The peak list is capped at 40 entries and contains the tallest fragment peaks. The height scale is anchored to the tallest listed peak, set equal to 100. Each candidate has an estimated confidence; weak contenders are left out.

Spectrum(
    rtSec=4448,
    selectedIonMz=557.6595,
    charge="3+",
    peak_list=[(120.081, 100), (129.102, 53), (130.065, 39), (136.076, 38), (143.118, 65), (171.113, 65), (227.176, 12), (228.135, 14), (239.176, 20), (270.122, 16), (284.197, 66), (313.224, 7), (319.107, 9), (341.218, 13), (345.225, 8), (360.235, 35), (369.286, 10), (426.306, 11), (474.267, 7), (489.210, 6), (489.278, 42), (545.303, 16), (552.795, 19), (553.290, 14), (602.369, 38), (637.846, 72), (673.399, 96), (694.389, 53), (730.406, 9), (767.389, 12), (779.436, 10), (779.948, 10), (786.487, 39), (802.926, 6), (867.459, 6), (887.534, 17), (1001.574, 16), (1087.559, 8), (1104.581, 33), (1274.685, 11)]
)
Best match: LGILGLCNTLAIEGRK
How sure: high
Other candidates: nothing close
Modifications: none | Chemical formula: C73H131N21O21S | Theoretical neutral mass: 1669.9549 Da | Matched intensity: 65% | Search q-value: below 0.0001 | Protein: Peroxisomal multifunctional enzyme type 2 (Hsd17b4, P51660) | Location: 169-184
Explained peaks: 129.102 is y1-H2O+, 143.118 is a2+, 171.113 is b2+, 227.176 is int. IL, 284.197 is b3+, 319.107 is int. CNT, 341.218 is int. GILG, 360.235 is y3+, 489.278 is y4+, 552.795 is y10++, 637.846 is y12++, 673.399 is y6+, 694.389 is y13++, 779.436 is y15++, 786.487 is y7+, 887.534 is y8+, 1001.574 is y9+, 1087.559 is y10-NH3+, 1104.581 is y10+, 1274.685 is y12+

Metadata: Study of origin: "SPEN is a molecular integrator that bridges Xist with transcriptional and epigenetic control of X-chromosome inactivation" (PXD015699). Derived from Mus musculus. Experimental condition: material: nuclear extract; extract: GFP-trap immunoprecipitate. Cleaved with trypsin. Spectra from Q Exactive HF-X, fragmentation method HCD.